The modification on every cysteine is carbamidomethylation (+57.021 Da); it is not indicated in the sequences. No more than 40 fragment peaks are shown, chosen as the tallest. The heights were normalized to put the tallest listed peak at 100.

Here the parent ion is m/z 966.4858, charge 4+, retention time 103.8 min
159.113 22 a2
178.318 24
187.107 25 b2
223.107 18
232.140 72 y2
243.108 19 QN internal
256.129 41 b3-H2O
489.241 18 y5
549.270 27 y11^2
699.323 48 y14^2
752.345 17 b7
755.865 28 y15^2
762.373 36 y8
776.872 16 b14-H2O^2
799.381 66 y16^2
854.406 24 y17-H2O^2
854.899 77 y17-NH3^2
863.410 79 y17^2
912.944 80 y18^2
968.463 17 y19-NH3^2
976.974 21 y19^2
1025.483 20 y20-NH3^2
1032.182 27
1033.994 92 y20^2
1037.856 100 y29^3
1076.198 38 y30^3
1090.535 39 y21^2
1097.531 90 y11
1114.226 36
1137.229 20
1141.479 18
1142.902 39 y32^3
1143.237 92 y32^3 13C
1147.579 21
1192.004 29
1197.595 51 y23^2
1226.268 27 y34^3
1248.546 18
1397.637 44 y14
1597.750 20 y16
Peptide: VSSYSIDPQNHQLTLINQVQSLGNEPTHSSVAADGR, 90%
Formula: C163H260N50O59
Calculated monoisotopic mass: 3861.8882 Da
Error: +6.7 ppm
Bonds covered: 17 of 35
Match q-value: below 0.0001

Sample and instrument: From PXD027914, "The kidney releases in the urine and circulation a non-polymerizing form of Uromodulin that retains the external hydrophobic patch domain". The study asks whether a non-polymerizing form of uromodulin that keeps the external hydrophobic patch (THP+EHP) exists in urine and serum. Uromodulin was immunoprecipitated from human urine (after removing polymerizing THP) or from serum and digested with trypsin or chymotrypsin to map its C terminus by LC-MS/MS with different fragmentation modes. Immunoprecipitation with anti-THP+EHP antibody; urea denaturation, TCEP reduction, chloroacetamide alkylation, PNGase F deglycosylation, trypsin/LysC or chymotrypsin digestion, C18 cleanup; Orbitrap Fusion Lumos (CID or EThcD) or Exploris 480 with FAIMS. Experimental condition: organism: Homo sapiens; method: Orbitrap Fusion Lumos, trypsin digest, EThcD. The proteins were cleaved with trypsin. Note that fragmentation was by HCD.